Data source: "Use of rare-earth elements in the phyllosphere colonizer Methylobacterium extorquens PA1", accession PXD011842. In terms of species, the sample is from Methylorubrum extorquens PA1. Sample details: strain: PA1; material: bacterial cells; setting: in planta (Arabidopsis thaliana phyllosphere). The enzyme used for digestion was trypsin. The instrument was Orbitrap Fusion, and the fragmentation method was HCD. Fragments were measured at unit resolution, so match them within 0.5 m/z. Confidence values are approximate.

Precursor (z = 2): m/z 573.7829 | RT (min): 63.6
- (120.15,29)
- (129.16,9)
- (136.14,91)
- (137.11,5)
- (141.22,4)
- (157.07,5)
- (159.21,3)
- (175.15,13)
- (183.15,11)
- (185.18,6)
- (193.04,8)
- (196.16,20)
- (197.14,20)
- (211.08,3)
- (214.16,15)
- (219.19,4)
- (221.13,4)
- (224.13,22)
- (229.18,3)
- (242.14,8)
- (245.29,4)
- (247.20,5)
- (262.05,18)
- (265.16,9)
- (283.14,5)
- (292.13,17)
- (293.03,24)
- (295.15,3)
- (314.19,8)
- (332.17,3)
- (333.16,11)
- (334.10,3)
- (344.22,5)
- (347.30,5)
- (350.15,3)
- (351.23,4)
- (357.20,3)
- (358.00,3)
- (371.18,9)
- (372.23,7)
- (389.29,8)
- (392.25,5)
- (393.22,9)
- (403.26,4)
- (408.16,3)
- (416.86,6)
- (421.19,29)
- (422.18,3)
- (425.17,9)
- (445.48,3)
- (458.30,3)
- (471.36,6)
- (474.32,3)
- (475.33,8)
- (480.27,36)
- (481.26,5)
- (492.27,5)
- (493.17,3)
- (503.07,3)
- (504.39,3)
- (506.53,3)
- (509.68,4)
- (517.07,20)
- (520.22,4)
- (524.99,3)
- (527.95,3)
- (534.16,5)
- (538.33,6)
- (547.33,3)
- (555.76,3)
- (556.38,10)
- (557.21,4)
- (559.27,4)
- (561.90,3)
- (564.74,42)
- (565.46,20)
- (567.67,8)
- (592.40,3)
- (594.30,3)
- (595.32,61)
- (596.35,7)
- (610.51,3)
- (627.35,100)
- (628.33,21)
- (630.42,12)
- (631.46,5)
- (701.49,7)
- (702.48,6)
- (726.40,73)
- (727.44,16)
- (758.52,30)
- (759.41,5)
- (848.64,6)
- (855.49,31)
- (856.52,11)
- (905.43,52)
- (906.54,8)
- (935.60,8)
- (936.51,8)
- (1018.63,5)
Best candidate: AGYEVFFASR
Posterior probability: 99%
Modified residues: none; Molecular formula: C54H75N13O15; Share of listed intensity explained: 48%
Explained peaks: 175.15 [y1]; 262.05 [y2]; 333.16 [y3]; 480.27 [y4]; 627.35 [y5]; 726.40 [y6]; 855.49 [y7]; 129.16 [b2]; 292.13 [b3]; 421.19 [b4]; 520.22 [b5]; 403.26 [b4-H2O]; 393.22 [a4]; 492.27 [a5]; 564.74 [precursor-H2O^2+]; 120.15 [Imm-F]; 136.14 [Imm-Y]; 422.18 [b4 iso1]; 481.26 [y4 iso1]; 628.33 [y5 iso1]; 727.44 [y6 iso1]; 856.52 [y7 iso1]